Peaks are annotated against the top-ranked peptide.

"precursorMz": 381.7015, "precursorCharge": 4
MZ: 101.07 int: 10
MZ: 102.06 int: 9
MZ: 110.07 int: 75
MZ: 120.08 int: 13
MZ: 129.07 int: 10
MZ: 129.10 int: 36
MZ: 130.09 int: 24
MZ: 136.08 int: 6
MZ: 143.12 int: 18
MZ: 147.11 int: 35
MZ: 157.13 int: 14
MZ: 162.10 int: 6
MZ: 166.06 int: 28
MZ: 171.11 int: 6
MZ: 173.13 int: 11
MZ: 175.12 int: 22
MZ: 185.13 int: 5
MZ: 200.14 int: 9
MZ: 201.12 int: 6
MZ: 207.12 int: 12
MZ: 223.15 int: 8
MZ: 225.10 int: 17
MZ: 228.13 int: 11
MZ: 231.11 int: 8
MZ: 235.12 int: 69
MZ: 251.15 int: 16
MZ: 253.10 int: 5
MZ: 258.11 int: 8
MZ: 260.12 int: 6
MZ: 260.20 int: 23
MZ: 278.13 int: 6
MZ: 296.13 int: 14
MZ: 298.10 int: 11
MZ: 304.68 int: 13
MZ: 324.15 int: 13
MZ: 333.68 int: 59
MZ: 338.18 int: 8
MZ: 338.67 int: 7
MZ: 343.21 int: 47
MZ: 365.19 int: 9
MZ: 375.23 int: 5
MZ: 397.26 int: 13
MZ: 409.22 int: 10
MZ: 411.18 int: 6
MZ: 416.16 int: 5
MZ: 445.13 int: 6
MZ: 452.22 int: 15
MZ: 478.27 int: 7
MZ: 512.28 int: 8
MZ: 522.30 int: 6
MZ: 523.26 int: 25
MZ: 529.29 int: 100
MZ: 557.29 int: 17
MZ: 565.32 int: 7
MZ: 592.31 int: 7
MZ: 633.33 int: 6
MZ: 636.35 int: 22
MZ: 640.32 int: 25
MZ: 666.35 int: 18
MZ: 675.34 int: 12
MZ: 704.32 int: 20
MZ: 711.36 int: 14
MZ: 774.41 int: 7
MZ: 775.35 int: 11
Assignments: y1 +K 147.11, y2 +L 260.20, y3 +H 397.26, y4 +C[Carbamidomethyl] 557.29, y5 +M[Oxidation] 704.32, y6 +A 775.35, b2 +LA 185.13, b4 +SH 409.22, b5 +L 522.30, b6 +N 636.35, y1-H2O 129.10, y1-NH3 130.09, y5-CH4SO 640.32, y6-CH4SO 711.36, a2 157.13, internal SHL 338.18, internal HLN 365.19, internal C[Carbamidomethyl]HL 411.18, internal M[Oxidation]C[Carbamidomethyl]H 445.13, internal SHLN 452.22, internal HLNL 478.27, immonium H 110.07
Putative peptide: LASHLNLAM[Oxidation]C[Carbamidomethyl]HLK
Reliability: 99%
Formula: C65H110N20O18S2; Monoisotopic mass: 1522.7748 Da; Precursor mass error: +1.3 ppm; Explained intensity: 37%; Protein: Peptidyl-prolyl cis-trans isomerase FKBP4 (FKBP4, Q02790); Residues: 319-331; Organism: Homo sapiens; Precursor neutral mass: 1522.777 Da; Stretches of unproven order: L1-A2, S3-H4

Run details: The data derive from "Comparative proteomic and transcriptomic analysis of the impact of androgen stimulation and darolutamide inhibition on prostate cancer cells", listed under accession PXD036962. The sample is from Homo sapiens. VCaP cells lysed in 5% SDS, trypsin digestion (S-trap), high-pH reverse phase fractionation into 6 fractions, 2 h nanoLC-MS/MS on Q Exactive Plus, label-free quantification with MaxQuant. Sample details: strain: VCaP; material: prostate cancer cell line. Protease for the digest: trypsin. Fragmentation was carried out by HCD, with Q Exactive Plus as the instrument.